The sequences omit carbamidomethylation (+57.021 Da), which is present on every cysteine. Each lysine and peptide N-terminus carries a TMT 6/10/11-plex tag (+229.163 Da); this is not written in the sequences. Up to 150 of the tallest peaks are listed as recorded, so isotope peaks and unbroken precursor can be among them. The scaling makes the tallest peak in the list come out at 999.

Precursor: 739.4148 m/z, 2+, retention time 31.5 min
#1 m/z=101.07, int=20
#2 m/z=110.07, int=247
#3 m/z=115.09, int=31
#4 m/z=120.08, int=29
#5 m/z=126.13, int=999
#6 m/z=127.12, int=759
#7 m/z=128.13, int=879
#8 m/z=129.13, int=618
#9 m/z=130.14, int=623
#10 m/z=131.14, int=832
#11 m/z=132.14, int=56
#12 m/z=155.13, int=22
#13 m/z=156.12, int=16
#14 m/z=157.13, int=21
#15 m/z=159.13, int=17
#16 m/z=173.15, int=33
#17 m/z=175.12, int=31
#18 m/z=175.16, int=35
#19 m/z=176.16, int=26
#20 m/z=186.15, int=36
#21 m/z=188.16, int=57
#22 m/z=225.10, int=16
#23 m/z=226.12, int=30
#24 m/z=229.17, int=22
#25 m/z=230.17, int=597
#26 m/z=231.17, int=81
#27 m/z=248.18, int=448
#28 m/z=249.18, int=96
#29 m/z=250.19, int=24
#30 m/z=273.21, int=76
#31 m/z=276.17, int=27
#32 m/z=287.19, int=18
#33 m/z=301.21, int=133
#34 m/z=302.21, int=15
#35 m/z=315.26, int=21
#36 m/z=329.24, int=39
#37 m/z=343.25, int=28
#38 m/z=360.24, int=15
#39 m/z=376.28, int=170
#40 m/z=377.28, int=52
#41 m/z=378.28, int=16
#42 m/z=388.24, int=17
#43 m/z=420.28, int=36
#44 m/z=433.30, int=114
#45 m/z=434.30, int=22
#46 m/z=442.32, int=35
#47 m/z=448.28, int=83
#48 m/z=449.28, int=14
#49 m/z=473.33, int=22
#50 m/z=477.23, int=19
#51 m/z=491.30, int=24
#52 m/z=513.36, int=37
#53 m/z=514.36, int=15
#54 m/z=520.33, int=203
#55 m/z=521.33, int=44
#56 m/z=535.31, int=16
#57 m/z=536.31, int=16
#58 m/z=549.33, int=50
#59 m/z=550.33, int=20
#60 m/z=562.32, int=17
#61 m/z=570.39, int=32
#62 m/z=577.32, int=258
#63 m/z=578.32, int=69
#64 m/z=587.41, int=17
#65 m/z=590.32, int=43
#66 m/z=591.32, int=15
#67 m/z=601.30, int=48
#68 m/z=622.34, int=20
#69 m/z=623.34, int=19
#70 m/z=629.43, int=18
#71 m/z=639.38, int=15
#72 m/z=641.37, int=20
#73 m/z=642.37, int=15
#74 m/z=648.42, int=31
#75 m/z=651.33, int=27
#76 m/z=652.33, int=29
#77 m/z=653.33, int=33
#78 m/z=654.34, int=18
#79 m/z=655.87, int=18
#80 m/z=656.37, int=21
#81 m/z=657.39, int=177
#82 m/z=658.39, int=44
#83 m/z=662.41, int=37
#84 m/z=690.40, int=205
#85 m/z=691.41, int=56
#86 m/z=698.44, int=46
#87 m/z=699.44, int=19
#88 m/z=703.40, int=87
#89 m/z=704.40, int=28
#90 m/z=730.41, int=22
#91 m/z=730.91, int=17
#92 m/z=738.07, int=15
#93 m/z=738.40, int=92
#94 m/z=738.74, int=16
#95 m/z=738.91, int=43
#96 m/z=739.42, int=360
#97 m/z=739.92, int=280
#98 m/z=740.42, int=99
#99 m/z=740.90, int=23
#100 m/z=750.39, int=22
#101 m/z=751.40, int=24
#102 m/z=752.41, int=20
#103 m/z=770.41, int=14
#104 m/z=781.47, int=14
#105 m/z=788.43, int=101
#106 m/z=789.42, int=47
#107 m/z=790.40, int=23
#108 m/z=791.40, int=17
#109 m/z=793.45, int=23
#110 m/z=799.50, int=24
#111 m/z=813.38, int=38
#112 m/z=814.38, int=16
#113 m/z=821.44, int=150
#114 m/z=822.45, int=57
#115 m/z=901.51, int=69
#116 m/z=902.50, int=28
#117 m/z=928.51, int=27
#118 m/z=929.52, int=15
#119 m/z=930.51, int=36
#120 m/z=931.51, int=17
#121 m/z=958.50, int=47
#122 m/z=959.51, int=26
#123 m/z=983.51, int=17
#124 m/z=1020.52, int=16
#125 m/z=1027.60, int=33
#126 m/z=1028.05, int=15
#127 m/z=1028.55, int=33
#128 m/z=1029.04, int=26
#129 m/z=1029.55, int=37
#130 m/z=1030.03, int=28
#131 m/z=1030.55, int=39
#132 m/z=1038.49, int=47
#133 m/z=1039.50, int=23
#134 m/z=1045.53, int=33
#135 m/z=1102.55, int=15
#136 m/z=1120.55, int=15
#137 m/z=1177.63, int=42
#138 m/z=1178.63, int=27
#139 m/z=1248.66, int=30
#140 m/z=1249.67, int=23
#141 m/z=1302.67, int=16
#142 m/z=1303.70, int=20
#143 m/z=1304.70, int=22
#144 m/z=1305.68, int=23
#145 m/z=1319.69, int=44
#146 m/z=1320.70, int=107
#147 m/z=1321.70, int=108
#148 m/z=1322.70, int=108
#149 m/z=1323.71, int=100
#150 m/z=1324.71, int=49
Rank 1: AFELMHSGK (almost certain)
Modified residues: only the fixed ones | Molecular formula: C61[13C]8H110N14[15N]2O17S | Calculated mass: 1476.8165 Da | Precursor mass error: -1.0 ppm | Bond coverage: 8 of 8 | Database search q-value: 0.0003 | Taxon: Homo sapiens | Measured neutral mass: 1476.815 Da | Stretches of unproven order: none
Annotated peaks:
m/z 110.07: Imm-H
m/z 120.08: Imm-F
m/z 126.13: tag reporter
m/z 127.12: tag reporter
m/z 128.13: tag reporter
m/z 129.13: tag reporter
m/z 130.14: tag reporter
m/z 131.14: tag reporter
m/z 132.14: tag reporter M+1
m/z 225.10: internal HS
m/z 230.17: intact tag
m/z 231.17: intact tag M+1
m/z 273.21: a1
m/z 301.21: b1
m/z 302.21: b1 M+1
m/z 376.28: y1
m/z 377.28: y1 M+1
m/z 378.28: y1 M+2
m/z 420.28: a2
m/z 433.30: y2
m/z 434.30: y2 M+1
m/z 448.28: b2
m/z 520.33: y3
m/z 521.33: y3 M+1
m/z 549.33: a3
m/z 550.33: a3 M+1
m/z 577.32: b3
m/z 578.32: b3 M+1
m/z 639.38: y4-18
m/z 657.39: y4
m/z 658.39: y4 M+1
m/z 690.40: b4
m/z 691.41: b4 M+1
m/z 730.41: parent-18^2
m/z 730.91: parent-18^2 M+1
m/z 739.42: parent^2
m/z 739.92: parent^2 M+1
m/z 740.42: parent^2 M+2
m/z 770.41: y5-18
m/z 788.43: y5
m/z 793.45: a5
m/z 821.44: b5
m/z 822.45: b5 M+1
m/z 901.51: y6
m/z 930.51: a6
m/z 931.51: a6 M+1
m/z 958.50: b6
m/z 959.51: b6 M+1
m/z 1030.55: y7
m/z 1045.53: b7
m/z 1102.55: b8
m/z 1177.63: y8
m/z 1178.63: y8 M+1

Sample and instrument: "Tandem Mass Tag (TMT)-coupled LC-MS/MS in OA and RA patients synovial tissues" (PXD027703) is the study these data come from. The sample material stems from Homo sapiens. Conditions of this sample: run type: fraction series; material: synovial tissue; mixed groups: rheumatoid arthritis pools and osteoarthritis pools; extract: high pH reversed-phase peptide fraction. Protease for the digest: trypsin. Instrument used: Q Exactive. Fragmentation used: HCD.